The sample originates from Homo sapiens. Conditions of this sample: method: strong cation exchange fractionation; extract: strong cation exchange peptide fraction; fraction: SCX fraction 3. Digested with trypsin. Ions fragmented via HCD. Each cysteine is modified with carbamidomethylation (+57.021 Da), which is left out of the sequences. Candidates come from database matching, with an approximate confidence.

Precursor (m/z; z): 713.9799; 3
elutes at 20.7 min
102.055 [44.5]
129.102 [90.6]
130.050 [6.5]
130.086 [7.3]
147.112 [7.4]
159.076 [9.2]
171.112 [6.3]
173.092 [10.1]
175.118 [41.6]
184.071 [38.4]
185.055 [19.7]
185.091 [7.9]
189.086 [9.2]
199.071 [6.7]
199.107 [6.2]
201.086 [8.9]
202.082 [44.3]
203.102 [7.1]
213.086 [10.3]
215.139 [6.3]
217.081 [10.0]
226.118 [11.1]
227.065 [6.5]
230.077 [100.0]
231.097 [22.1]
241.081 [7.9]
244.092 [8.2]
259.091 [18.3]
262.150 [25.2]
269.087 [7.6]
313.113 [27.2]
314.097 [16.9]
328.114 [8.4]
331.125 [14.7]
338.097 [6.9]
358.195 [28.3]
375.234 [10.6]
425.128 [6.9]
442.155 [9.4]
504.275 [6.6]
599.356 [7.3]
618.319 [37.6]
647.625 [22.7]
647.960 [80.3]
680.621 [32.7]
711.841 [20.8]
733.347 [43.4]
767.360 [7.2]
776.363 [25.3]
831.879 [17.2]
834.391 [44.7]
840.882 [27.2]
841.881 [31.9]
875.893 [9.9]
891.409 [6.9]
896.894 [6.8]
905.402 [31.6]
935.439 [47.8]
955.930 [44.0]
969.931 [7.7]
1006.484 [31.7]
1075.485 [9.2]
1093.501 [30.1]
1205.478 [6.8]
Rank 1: NDTEEESNKSATTDNEISR, probability 0.99
Formula: C82H134N26O41 | Theoretical neutral mass: 2138.9200 Da | Explained intensity: 65% | Species: Homo sapiens | Order not fixed by the main ion series: N1-D2, S7-K9
Ions assigned:
102.055 Imm-E
159.076 internal-SA
173.092 internal-AT
175.118 y1
185.091 internal-TT-18
189.086 internal-DT-28
199.071 internal-DT-18
202.082 a2
203.102 internal-TT
213.086 internal-TE-18
217.081 internal-DT
230.077 b2
231.097 internal-TE
241.081 internal-EE-18
244.092 internal-NE
259.091 internal-EE
262.150 y2
313.113 b3-18
314.097 b3-17
331.125 b3
375.234 y3
442.155 b4-18
504.275 y4
618.319 y5
711.841 y13^2
733.347 y6
767.360 y14-18^2
776.363 y14^2
831.879 y15-18^2
834.391 y7
840.882 y15^2
896.894 y16-17^2
905.402 y16^2
935.439 y8
955.930 y17^2
1006.484 y9
1093.501 y10
1205.478 b11